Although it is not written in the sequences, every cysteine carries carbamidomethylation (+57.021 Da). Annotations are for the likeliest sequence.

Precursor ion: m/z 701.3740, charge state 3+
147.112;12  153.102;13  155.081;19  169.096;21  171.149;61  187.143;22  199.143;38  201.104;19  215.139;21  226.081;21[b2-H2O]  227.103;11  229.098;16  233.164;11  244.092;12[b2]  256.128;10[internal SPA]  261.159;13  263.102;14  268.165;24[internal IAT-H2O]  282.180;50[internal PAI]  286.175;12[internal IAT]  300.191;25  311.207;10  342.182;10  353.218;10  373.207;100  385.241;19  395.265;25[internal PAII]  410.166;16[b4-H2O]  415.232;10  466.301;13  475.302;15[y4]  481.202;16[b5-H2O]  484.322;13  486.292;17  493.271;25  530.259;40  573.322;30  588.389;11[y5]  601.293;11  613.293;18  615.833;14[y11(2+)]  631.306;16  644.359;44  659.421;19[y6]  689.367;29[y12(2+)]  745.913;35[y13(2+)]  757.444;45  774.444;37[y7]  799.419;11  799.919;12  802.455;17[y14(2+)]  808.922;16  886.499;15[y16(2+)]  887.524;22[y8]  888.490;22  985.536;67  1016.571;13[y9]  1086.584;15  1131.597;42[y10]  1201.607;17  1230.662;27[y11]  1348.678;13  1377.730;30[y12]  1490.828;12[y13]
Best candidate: ENSPAIIFVDEIDAIATKR (prob. 0.99)
Mods: none | Calculated monoisotopic mass: 2101.1055 Da | Mass error: -2.5 ppm | Share of listed intensity explained: 36% | Cleavages seen: 13 of 18 | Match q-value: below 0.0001 | From protein: 26S proteasome regulatory subunit 6B (100115297, A0A7M7G292) | Position in protein: 253-271 | Protein's organism: Nasonia vitripennis
Apparently also in the isolation window: VVTIAPGLFDTPMLASLPEK, charge 3, m/z 700.39; its peaks: y1 (147.112) | b2 (199.143) | b3 (300.191) | y3 (373.207) | y4 (486.292) | y5 (573.322) | y6 (644.359) | y7 (757.444) | y9 (985.536) | y10 (1086.584) | y11 (1201.607) | y12 (1348.678)

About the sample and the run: The biological source of the sample is Nasonia vitripennis. Digestion: trypsin. MS instrument: Q Exactive HF.